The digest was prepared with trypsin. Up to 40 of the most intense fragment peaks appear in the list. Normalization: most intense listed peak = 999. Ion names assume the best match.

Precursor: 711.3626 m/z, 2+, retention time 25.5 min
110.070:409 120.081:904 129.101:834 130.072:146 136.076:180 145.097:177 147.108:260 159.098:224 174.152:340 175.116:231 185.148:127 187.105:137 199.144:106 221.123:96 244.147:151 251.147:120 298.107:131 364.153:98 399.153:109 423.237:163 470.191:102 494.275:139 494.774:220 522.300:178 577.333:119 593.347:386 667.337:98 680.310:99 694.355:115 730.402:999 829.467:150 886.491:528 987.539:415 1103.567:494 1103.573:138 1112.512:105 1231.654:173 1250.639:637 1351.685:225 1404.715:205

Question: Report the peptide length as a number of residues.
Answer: 13 residues long.

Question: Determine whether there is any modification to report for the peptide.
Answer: No, none.

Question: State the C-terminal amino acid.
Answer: R, that is, arginine.

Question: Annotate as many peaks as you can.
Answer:
- y6+, 730.402
- immonium F, 120.081
- y8+, 886.491
- y9+, 987.539
- immonium H, 110.070
- y5+, 593.347
- y1+, 175.116
- y4+, 522.300
- a2+, 145.097
- y3+, 423.237
- y7+, 829.467
- y9++, 494.275
- internal-TFD, 364.153
- y12-NH3++, 667.337

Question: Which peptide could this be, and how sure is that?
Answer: ATFDTGVHAVTFR
Assignment confidence: almost certain
Not ruled out: none

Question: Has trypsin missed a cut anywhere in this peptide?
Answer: Zero.

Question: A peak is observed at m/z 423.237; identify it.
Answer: m/z: 423.237 | Ion: y3+ | Description: the last 3 residues (TFR), charge 1+

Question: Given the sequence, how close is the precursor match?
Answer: The calculated m/z equals 711.3622; accordingly, the error equals +0.5 ppm.